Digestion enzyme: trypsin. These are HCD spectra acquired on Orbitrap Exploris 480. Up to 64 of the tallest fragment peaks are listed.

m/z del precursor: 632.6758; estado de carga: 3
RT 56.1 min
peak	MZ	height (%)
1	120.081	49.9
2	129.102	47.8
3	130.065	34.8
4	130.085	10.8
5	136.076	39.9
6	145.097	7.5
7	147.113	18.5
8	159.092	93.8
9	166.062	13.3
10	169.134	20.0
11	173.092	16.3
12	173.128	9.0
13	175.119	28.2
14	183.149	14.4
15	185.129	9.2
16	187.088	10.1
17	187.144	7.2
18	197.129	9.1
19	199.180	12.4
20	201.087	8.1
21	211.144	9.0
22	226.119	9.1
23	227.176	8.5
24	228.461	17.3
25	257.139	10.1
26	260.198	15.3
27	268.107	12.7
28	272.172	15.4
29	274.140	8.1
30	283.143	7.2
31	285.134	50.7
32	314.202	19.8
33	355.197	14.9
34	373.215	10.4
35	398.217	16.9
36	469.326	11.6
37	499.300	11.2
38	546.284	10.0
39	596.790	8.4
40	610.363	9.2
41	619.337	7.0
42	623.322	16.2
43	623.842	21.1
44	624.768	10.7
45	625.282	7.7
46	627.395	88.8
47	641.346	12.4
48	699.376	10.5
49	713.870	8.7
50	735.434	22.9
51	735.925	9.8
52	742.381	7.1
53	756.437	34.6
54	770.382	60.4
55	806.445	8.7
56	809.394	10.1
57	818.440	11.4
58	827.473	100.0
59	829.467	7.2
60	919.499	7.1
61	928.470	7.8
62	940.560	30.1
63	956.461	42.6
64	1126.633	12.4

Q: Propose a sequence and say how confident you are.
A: FHLATAEWIAEPVRQK [99%]

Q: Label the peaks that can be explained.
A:
ion	m/z
y1	147.113
y5	627.395
y5++	314.202
y6	756.437
y7	827.473
y8	940.560
y9	1126.633
y14++	806.445
b2	285.134
b3	398.217
b6	641.346
b7	770.382
b8	956.461
y1-H2O	129.102
y1-NH3	130.085
y5-NH3	610.363
y10-H2O++	619.337
b6-H2O	623.322
a2	257.139
a8	928.470
internal-AT-CO	145.097
internal-PV-CO	169.134
internal-AT	173.092
internal-LA	185.129
internal-PV	197.129
internal-AE	201.087
Imm-F	120.081
Imm-W	159.092

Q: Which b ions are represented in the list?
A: b2, b3, b6, b7 and b8.